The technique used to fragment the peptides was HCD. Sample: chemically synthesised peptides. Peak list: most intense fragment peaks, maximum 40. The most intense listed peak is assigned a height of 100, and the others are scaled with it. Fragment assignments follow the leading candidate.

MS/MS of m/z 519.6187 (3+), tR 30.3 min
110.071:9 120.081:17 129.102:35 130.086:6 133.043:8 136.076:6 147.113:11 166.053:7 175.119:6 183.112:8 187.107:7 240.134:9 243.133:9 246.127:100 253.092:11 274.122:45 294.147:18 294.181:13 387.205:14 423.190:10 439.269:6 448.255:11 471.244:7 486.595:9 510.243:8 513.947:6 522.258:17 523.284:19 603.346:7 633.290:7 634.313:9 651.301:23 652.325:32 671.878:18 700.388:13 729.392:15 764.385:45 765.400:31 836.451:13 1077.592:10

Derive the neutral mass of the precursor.
1555.834 Da; that is (m/z − 1.00728) times 3.

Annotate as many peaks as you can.
147.11 y1+ +K; 294.18 y2+ +F; 523.28 y4+ +TQ; 652.33 y5+ +E; 836.45 y7+ +AL; 1077.59 y9+ +LQ; 603.35 y10++ +K; 671.88 y11++ +H; 448.26 y11+++; 729.39 y12++ +D; 486.60 y12+++; 129.10 y1-H2O+; 130.09 y1-NH3+; 634.31 y5-H2O+; 187.11 a2+; 513.95 p-NH3+++; 110.07 imm. H; 120.08 imm. F

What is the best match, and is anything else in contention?
VDHKLQALETQFK, confident